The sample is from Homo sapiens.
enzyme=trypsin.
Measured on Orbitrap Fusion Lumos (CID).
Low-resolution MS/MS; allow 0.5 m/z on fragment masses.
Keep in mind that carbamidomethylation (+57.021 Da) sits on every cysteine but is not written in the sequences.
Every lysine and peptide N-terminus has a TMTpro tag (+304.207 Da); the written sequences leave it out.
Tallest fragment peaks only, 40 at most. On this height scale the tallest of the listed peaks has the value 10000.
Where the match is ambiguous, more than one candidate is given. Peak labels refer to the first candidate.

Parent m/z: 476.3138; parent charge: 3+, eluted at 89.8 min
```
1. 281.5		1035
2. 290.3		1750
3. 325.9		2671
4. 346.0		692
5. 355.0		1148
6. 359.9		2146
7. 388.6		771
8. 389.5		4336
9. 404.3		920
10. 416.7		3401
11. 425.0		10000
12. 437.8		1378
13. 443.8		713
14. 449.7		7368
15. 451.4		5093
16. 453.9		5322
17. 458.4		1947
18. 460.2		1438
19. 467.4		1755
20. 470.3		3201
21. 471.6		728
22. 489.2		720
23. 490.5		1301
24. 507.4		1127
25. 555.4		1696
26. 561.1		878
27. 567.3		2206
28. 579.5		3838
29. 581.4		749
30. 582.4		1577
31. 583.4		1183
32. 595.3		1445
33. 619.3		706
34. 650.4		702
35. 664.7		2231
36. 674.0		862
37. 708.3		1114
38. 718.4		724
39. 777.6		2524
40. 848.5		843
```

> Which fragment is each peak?
m/z 451.4: y1
m/z 579.5: y2
m/z 290.3: y2++
m/z 650.4: y3
m/z 325.9: y3++
m/z 777.6: b4
m/z 389.5: b4++
m/z 848.5: b5
m/z 425.0: b5++
m/z 489.2: b6++
m/z 470.3: precursor-H2O+++

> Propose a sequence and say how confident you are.
LFVIAQK
Match confidence: 90%

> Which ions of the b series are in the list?
b4, b5 and b6.

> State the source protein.
Probable U3 small nucleolar RNA-associated protein 11 (UTP11, Q9Y3A2), residues 212 to 218.

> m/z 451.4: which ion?
m/z: 451.4 | Ion: y1 | Description: the last residue (K), charge 1+